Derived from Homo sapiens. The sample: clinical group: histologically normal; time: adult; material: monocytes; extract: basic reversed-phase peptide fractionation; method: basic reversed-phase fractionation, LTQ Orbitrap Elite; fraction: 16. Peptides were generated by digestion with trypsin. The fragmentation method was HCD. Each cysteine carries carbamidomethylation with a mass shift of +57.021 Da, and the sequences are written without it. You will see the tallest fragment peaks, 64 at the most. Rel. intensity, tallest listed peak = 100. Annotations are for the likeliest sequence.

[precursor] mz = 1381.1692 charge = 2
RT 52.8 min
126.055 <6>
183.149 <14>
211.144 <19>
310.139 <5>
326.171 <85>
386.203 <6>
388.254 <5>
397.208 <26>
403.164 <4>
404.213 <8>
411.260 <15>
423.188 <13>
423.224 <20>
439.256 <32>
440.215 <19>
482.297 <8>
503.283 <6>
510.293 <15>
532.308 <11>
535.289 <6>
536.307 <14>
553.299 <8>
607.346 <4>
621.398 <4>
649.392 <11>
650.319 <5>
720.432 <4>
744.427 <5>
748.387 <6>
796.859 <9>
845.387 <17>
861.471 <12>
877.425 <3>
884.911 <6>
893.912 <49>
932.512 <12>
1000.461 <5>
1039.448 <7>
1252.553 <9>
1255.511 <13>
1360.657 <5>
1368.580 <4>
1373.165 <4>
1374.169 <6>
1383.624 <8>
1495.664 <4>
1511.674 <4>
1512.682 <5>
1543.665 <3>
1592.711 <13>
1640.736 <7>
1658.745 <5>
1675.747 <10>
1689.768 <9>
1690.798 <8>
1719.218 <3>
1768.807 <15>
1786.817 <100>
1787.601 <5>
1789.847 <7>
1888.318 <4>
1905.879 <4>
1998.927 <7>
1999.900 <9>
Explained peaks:
m/z 404.213: y3
m/z 532.308: y4
m/z 748.387: y6
m/z 877.425: y7
m/z 1252.553: y10
m/z 1495.664: y12
m/z 1592.711: y13
m/z 796.859: y13++
m/z 1689.768: y14
m/z 845.387: y14++
m/z 1786.817: y15
m/z 893.912: y15++
m/z 440.215: b4
m/z 553.299: b5
m/z 386.203: y3-H2O
m/z 1768.807: y15-H2O
m/z 884.911: y15-H2O++
m/z 535.289: b5-H2O
m/z 310.139: internal-PDP
m/z 326.171: internal-PLD
m/z 423.224: internal-PIPD
m/z 439.256: internal-PLDI
m/z 536.307: internal-PLDIP
m/z 649.392: internal-PLDIPI
m/z 650.319: internal-PPPKDD
Best hit: [Carbamyl]-APLDIPIPDPPPKDDEMETDKQEK (near certain, 99%)
Theoretical neutral mass: 2760.3164 Da
Precursor error: +2.7 ppm
Bond coverage: 11 of 23
Observed mass: 2760.324 Da
Order taken from the database: A1-D4, P6-D9, K13-D14, D15-M17, T19-D20, Q22-K24